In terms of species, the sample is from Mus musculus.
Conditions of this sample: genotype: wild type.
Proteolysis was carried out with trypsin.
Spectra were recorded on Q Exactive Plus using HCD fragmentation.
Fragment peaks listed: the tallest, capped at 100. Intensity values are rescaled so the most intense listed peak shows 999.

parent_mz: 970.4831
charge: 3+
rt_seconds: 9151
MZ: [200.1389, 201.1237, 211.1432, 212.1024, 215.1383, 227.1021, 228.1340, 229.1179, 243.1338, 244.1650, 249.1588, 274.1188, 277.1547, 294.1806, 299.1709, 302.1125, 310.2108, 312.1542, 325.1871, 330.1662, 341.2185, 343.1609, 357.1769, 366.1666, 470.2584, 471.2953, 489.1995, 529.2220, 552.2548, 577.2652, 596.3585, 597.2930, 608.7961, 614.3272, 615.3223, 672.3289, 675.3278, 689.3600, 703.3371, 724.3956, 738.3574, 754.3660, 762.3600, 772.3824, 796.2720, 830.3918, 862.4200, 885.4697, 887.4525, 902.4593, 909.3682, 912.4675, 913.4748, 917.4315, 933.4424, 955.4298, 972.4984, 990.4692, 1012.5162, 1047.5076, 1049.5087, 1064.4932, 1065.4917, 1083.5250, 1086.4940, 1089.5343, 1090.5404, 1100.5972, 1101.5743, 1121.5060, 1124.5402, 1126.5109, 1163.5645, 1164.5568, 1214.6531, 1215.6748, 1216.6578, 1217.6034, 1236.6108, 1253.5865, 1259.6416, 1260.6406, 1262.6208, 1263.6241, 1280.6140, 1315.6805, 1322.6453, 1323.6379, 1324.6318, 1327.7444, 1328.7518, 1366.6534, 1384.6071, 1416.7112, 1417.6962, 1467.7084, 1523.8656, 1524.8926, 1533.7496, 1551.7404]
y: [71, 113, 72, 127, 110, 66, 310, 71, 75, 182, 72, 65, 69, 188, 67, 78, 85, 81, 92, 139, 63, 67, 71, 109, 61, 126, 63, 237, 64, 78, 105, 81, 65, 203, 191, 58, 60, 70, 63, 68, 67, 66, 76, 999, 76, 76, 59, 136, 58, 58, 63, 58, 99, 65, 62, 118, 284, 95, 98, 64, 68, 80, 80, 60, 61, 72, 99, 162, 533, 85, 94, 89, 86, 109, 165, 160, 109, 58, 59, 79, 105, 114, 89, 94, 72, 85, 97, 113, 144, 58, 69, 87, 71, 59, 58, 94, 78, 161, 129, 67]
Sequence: LNLSNFEDSTLSTATTLESIPSSAGEPK - high
Backbone bonds with an ion: 12 of 27
Protein: Synaptotagmin-7 (Syt7, A0A498WGM0)
Residues: 188-215
Organism: Mus musculus
Matched peaks:
  200.1389 a2
  228.1340 b2
  244.1650 y2
  312.1542 int(LES-H2O)
  330.1662 int(LES)
  341.2185 b3
  343.1609 int(PSSA)
  529.2220 int(PSSAGE)
  672.3289 b6-NH3
  675.3278 y7
  689.3600 b6
  754.3660 y8-H2O
  772.3824 y8
  885.4697 y9
  933.4424 b8
  972.4984 y10
  1083.5250 y11-H2O
  1121.5060 b10
  1315.6805 y13
  1416.7112 y14